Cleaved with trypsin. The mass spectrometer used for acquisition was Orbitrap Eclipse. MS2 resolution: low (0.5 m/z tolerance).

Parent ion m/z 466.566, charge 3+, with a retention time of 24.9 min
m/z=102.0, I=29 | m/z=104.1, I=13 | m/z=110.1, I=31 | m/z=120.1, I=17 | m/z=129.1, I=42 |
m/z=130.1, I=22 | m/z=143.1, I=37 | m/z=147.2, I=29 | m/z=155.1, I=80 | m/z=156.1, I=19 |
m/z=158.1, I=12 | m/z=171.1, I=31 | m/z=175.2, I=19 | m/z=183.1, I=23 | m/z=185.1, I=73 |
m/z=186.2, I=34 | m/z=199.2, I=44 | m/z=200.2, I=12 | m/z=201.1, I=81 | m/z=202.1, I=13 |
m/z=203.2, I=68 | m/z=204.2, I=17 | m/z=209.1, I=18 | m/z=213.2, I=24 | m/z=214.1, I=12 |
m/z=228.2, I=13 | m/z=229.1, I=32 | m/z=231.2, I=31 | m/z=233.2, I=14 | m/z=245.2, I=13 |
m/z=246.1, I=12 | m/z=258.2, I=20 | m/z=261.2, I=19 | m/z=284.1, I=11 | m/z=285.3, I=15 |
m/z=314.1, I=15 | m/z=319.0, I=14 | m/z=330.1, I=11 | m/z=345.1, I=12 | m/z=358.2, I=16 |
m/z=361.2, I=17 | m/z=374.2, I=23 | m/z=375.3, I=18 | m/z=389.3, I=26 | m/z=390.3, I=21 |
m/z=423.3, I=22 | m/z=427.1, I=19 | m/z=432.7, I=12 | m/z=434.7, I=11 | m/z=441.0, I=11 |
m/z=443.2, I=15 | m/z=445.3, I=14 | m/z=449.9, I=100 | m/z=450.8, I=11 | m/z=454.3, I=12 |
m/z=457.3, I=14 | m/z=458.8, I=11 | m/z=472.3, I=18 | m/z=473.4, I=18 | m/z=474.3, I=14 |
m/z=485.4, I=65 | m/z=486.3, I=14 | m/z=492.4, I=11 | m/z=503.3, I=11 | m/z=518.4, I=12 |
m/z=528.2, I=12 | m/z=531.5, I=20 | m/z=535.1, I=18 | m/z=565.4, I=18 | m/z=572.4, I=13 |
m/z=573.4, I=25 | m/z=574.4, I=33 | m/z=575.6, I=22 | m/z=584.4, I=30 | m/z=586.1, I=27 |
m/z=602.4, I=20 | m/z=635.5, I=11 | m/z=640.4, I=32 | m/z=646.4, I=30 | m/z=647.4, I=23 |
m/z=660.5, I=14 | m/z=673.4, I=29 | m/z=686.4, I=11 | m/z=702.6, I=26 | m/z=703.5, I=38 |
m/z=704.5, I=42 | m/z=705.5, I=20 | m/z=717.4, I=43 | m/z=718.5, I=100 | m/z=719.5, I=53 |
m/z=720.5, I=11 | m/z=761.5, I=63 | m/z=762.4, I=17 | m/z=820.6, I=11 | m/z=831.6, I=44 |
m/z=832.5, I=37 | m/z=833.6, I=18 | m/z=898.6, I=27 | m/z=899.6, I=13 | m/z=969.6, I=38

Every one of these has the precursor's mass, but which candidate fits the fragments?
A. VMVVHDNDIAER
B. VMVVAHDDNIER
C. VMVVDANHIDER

B, VMVVAHDDNIER.

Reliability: firm, 99%
Peak labels: y1 = 175.2 | y4 = 531.5 | y5 = 646.4 | y6 = 761.5 | y7 = 898.6 | y7(2+) = 449.9 | y8 = 969.6 | y8(2+) = 485.4 | y9(2+) = 535.1 | y10(2+) = 584.4 | b2 = 231.2 | b3 = 330.1 | b2-18 = 213.2 | a2 = 203.2 | imm M = 104.1 | imm H = 110.1 | y6 iso1 = 762.4 | y7 iso1 = 899.6